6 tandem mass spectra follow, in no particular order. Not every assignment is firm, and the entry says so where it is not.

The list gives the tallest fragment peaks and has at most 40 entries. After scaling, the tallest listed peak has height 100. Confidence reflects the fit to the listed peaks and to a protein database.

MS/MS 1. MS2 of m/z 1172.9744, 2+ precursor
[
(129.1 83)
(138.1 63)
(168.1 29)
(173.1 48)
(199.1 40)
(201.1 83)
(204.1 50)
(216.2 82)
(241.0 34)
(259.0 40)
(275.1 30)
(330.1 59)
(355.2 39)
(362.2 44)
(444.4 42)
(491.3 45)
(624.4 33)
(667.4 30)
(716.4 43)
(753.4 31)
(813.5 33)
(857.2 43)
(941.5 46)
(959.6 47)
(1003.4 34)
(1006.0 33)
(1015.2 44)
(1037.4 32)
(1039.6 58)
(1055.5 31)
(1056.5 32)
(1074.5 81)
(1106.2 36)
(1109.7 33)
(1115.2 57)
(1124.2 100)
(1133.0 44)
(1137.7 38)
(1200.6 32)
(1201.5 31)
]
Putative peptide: AEEEGGSEEEGSDRS(ph)PQESKK
How sure: medium, 80%
Also possible: AEEEGGS(ph)EEEGSDRSPQESKK [very low, 10%]; AEEEGGSEEEGS(ph)DRSPQESKK [very low, 10%]
These differ only in where the modification sits.
Peak assignments for the first candidate: 1124.2 [precursor-H3PO4++]; 201.1 [b2]; 129.1 [y1-H2O]; 330.1 [b3]; 1039.6 [y8]; 173.1 [a2]; 959.6 [y18-H3PO4++]; 941.5 [y8-H3PO4]; 491.3 [y4]; 362.2 [y3]; 716.4 [y6]; 1137.7 [y20++]; 1200.6 [y11-H3PO4]; 1056.5 [y9-H3PO4]; 275.1 [y2]

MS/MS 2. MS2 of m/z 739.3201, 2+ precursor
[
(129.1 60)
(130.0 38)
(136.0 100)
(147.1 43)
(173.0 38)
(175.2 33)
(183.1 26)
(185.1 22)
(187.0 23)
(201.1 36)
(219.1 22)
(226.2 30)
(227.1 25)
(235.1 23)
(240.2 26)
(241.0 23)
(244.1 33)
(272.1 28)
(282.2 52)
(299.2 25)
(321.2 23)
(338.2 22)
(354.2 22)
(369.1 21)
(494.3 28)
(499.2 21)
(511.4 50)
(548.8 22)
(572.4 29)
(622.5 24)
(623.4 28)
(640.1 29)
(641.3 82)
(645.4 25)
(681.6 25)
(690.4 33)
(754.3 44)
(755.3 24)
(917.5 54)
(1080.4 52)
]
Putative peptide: ISVYYNEAS(ph)SHK
How sure: medium, 65%
Also possible: ISVYYNEASS(ph)HK [very low, 30%]
These differ only in where the modification sits.
Peak assignments for the first candidate: 136.0 [Y immonium]; 129.1 [y1-H2O]; 917.5 [y8-H3PO4]; 282.2 [b3-H2O]; 1080.4 [y9-H3PO4]; 511.4 [y5-H3PO4]; 754.3 [y7-H3PO4]; 147.1 [y1]; 173.0 [a2]; 201.1 [b2]; 690.4 [precursor-H3PO4++]; 640.1 [y6-H3PO4]; 272.1 [a3]; 183.1 [b2-H2O]; 755.3 [y7-H3PO4 M+1]; 354.2 [y3-NH3]; 499.2 [y8-H2O++]

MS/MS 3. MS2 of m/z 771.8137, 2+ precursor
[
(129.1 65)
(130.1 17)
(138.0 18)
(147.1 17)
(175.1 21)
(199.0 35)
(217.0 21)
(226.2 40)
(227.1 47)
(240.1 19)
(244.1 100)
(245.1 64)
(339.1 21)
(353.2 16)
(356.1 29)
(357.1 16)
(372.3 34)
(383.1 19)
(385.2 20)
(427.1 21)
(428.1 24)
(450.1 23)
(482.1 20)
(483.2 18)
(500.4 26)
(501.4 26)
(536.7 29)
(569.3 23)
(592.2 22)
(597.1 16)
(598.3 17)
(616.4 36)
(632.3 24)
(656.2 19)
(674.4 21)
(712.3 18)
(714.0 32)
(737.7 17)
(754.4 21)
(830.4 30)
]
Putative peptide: EDEAS(ph)TDVDEKPK
How sure: low, 60%
Also possible: EDEAST(ph)DVDEKPK [very low, 35%]
These differ only in where the modification sits.
Peak assignments for the first candidate: 244.1 [y2]; 129.1 [y1-H2O]; 227.1 [b2-H2O]; 226.2 [y2-H2O]; 616.4 [y5]; 372.3 [y3]; 830.4 [y7]; 356.1 [b3-H2O]; 217.0 [a2]; 427.1 [b4-H2O]; 147.1 [y1]

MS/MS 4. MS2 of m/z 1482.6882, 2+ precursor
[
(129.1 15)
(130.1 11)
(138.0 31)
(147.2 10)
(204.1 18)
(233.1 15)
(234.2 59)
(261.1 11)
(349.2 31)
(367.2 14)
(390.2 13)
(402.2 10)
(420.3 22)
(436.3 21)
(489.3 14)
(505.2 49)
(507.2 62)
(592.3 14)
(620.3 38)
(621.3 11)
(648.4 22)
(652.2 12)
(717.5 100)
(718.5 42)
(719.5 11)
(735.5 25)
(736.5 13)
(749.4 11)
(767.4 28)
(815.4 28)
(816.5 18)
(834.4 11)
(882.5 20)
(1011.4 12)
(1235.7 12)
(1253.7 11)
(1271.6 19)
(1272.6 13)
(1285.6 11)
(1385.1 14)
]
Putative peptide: VLS(ph)PLRSPPLLGSES(ph)PYEDFLSADSK
How sure: low, 55%
Also possible: VLS(ph)PLRS(ph)PPLLGSESPYEDFLSADSK [very low, 15%]; VLS(ph)PLRSPPLLGS(ph)ESPYEDFLSADSK [very low, 15%]; VLSPLRS(ph)PPLLGSES(ph)PYEDFLSADSK [very low, 10%]
These differ only in where the modification sits.
Peak assignments for the first candidate: 507.2 [y5]; 234.2 [y2]; 620.3 [y6]; 349.2 [y3]; 767.4 [y7]; 815.4 [b7-H2O]; 735.5 [b7-H3PO4]; 648.4 [b6-H3PO4]; 420.3 [y4]; 882.5 [y8]; 1271.6 [y11]; 129.1 [y1-H2O]; 489.3 [y5-H2O]; 1272.6 [y11 M+1]; 736.5 [b7-H3PO4 M+1]; 1011.4 [y9]; 1235.7 [b11-H2O]; 621.3 [y6 M+1]; 1253.7 [b11]; 749.4 [y7-H2O]; 402.2 [y4-H2O]; 147.2 [y1]

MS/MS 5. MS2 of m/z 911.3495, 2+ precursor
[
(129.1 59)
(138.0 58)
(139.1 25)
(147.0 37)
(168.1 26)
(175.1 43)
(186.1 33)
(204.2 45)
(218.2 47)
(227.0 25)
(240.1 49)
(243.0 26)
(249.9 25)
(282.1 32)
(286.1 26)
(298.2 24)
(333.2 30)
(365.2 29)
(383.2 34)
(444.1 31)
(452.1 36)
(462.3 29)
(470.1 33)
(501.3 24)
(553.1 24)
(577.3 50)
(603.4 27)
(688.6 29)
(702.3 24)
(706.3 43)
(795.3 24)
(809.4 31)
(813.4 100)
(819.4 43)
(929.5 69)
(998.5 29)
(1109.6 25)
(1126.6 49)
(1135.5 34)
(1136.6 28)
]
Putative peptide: ESSDST(ph)NTTIEDEDAK
How sure: very low, 35%
Also possible: ESSDS(ph)TNTTIEDEDAK [very low, 25%]; ES(ph)SDSTNTTIEDEDAK [very low, 15%]; ESS(ph)DSTNTTIEDEDAK [very low, 15%]
These differ only in where the modification sits.
Peak assignments for the first candidate: 129.1 [y1-H2O]; 577.3 [y5]; 218.2 [y2]; 706.3 [y6]; 819.4 [y7]; 147.0 [y1]; 1135.5 [y10]; 333.2 [y3]; 462.3 [y4]; 1136.6 [y10 M+1]; 286.1 [b3-H2O]; 702.3 [y12++]

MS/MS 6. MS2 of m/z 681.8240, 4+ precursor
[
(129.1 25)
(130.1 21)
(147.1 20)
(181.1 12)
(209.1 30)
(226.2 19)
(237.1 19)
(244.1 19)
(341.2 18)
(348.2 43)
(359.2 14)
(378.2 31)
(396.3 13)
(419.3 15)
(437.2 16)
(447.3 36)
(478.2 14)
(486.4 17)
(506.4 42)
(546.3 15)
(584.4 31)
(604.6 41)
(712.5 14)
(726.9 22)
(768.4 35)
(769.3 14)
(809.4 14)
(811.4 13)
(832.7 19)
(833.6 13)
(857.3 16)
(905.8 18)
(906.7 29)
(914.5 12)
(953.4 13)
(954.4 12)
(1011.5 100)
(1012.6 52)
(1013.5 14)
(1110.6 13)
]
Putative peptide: unidentified

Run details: Species: Mus musculus. Analysis was carried out on Orbitrap Fusion Lumos. The fragment scans are low resolution (about ±0.5 m/z).